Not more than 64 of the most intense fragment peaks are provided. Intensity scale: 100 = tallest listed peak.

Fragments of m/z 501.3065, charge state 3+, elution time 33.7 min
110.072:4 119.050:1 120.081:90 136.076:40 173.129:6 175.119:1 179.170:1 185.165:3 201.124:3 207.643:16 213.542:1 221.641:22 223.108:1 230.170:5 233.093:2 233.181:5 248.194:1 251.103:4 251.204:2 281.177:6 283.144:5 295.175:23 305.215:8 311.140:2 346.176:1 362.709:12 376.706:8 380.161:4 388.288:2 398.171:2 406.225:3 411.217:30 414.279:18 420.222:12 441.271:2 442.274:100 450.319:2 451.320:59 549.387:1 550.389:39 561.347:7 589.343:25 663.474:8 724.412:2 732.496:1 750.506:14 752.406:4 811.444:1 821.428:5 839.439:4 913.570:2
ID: (+304.21)-HFYSLVK(+304.21) - almost certain, 99%
Mods: a TMTpro tag on the N-terminus and a TMTpro tag on K7
Molecular formula: C60[13C]14H114N12[15N]4O16
Calculated mass: 1500.8950 Da
Error: +1.8 ppm
Cleavages seen: 6 of 6
Measured neutral mass: 1500.898 Da
Peak labels:
y1 451.320
y2 550.389
y3 663.474
y4 750.506
y5 913.570
b1 442.274
b1 2+ 221.641
b2 589.343
b2 2+ 295.175
b3 752.406
b3 2+ 376.706
b4 839.439
b4 2+ 420.222
y4-H2O 732.496
b4-H2O 821.428
b4-H2O 2+ 411.217
a1 414.279
a2 561.347
a3 724.412
a4 811.444
internal SL-CO 173.129
internal SL 201.124
internal YS-CO 223.108
internal YS-H2O 233.093
internal YS 251.103
internal FY-CO 283.144
internal FY 311.140
internal FYS-H2O 380.161
internal FYS 398.171
Imm-H 110.072
Imm-F 120.081
Imm-Y 136.076
tag ion 305.215

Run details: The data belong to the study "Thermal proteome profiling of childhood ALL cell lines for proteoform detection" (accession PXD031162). Sample organism: Homo sapiens. Recorded for this sample: material: cells; health: childhood B cell precursor acute lymphoblastic leukemia; extract: soluble protein after heat treatment; fraction: 56. Cleaved with trypsin. Fragmentation by HCD; spectra measured on Q Exactive HF.